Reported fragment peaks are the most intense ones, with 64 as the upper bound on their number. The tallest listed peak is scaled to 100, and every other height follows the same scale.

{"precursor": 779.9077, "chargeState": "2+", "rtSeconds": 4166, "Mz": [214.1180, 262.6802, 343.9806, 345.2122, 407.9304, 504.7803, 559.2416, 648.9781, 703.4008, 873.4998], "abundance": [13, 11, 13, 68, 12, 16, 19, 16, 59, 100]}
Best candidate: VNSDGNVGIGVTTPTK
Estimated confidence: 0.90
Elemental formula: C65H111N19O25
Protein's organism: Bdellovibrio bacteriovorus
Stretches of unproven order: V1-N2, S3-V7, G8-I9, G10-T13, P14-K16
Interpreted peaks: 214.1180 b2, 345.2122 y3, 703.4008 y7, 873.4998 y9

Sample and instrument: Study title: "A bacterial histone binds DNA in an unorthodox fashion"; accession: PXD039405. Sample details: organism: Bdellovibrio bacteriovorus; material: cells; extract: whole cell extract; method: Q Exactive, HCD, 120 min gradient. Proteins were proteolysed with trypsin. How were the ions fragmented? By HCD.